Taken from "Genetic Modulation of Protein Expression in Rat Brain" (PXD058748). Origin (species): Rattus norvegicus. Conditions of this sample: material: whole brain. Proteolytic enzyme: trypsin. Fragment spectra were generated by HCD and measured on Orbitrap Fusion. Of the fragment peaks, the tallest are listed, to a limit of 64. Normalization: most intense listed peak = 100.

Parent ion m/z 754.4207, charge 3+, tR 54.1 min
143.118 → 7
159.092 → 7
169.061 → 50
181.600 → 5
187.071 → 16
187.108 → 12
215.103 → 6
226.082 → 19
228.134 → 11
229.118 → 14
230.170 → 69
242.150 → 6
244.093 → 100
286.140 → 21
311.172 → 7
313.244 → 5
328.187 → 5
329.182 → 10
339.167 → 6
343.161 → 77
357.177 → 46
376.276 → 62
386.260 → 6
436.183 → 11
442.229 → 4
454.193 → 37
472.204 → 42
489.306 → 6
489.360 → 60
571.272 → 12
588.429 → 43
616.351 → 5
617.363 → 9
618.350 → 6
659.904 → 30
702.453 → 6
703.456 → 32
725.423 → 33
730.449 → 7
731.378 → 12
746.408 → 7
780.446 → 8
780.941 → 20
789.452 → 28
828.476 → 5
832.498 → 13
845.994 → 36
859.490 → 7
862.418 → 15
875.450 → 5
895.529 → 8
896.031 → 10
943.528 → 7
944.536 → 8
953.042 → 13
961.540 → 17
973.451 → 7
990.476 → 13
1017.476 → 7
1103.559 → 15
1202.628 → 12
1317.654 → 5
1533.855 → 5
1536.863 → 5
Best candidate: [Acetyl]-SGGLDVLQMK[TMT6plex]EEDVLK[TMT6plex], probability 99%
Mods: acetylation on the N-terminus, a TMT 6/10/11-plex tag on K10 and a TMT 6/10/11-plex tag on K16; Elemental formula: C93[13C]8H171N21[15N]2O32S; Calculated monoisotopic mass: 2260.2390 Da; Backbone bonds with an ion: 14 of 15; Measured neutral mass: 2260.240 Da; Order not fixed by the main ion series: S1-G2
Ion assignments: 376.276 y1, 489.360 y2, 588.429 y3, 703.456 y4, 832.498 y5, 961.540 y6, 659.904 y7^2+, 725.423 y8^2+, 789.452 y9^2+, 845.994 y10^2+, 895.529 y11^2+, 953.042 y12^2+, 187.071 b2, 244.093 b3, 357.177 b4, 472.204 b5, 571.272 b6, 943.528 y6-H2O, 780.446 y9-H2O^2+, 780.941 y9-NH3^2+, 944.536 y12-NH3^2+, 169.061 b2-H2O, 226.082 b3-H2O, 339.167 b4-H2O, 454.193 b5-H2O, 329.182 a4, 187.108 int(DV-CO), 215.103 int(DV), 228.134 int(GGL), 229.118 int(LD), 242.150 int(LQ), 286.140 int(GLD), 328.187 int(LDV), 343.161 int(GGLD), 489.306 int(MK[TMT6plex]), 616.351 int(K[TMT6plex]EE), 617.363 int(QMK[TMT6plex]), 618.350 int(MK[TMT6plex]E), 730.449 int(LQMK[TMT6plex]), 731.378 int(K[TMT6plex]EED), 746.408 int(QMK[TMT6plex]E), 230.170 intact tag, 896.031 y11^2+ isotope